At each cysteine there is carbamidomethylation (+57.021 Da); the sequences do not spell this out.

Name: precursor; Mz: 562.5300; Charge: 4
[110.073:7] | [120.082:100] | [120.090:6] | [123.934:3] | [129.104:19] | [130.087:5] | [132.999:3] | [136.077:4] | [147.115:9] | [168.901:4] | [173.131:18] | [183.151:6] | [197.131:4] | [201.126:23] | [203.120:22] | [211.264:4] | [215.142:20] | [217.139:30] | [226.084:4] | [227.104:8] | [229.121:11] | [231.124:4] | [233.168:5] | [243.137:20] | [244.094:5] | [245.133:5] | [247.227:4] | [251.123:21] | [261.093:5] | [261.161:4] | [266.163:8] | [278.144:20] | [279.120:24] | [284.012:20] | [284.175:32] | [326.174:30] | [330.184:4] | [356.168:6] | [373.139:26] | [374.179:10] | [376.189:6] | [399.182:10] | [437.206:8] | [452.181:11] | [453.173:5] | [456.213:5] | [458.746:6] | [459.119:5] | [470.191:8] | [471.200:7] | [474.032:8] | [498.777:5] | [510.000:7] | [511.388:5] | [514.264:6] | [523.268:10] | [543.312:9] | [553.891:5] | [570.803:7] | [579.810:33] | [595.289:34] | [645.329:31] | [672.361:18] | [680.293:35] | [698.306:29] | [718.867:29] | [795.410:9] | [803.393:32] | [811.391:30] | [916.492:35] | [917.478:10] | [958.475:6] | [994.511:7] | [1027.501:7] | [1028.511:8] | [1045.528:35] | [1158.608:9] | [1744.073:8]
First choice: QDEPIDLFMIEIMEMKHK (0.99)
Formula: C99H159N23O30S3; Calculated monoisotopic mass: 2246.0785 Da; Mass error: +5.5 ppm; Explained intensity: 76%; Protein match: T-complex protein 1 subunit zeta (CCT6A, P40227); Position in protein: 182-199; Protein's organism: Homo sapiens; Measured neutral mass: 2246.091 Da
Peaks accounted for: 147.115 (y1); 284.175 (y2); 543.312 (y4); 672.361 (y5); 803.393 (y6); 916.492 (y7); 458.746 (y7(2+)); 1045.528 (y8); 523.268 (y8(2+)); 1158.608 (y9); 579.810 (y9(2+)); 645.329 (y10(2+)); 718.867 (y11(2+)); 244.094 (b2); 373.139 (b3); 470.191 (b4); 698.306 (b6); 811.391 (b7); 958.475 (b8); 129.104 (y1-H2O); 130.087 (y1-NH3); 266.163 (y2-H2O); 1028.511 (y8-NH3); 514.264 (y8-H2O(2+)); 570.803 (y9-H2O(2+)); 226.084 (b2-H2O); 452.181 (b4-H2O); 453.173 (b4-NH3); 680.293 (b6-H2O); 201.126 (int(ID-CO)); 215.142 (int(IE-CO)); 217.139 (int(MI-CO)); 227.104 (int(EP)); 229.121 (int(ID)); 233.168 (int(LF-CO)); 243.137 (int(IE)); 245.133 (int(MI)); 251.123 (int(FM-CO)); 261.093 (int(ME)); 261.161 (int(LF)); 279.120 (int(FM)); 326.174 (int(PID)); 356.168 (int(MIE-H2O)); 374.179 (int(MIE)); 376.189 (int(DLF)); 110.073 (imm(H)); 120.082 (imm(F))

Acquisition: This one is from Homo sapiens. Protease used: trypsin. Method used for fragmentation: HCD.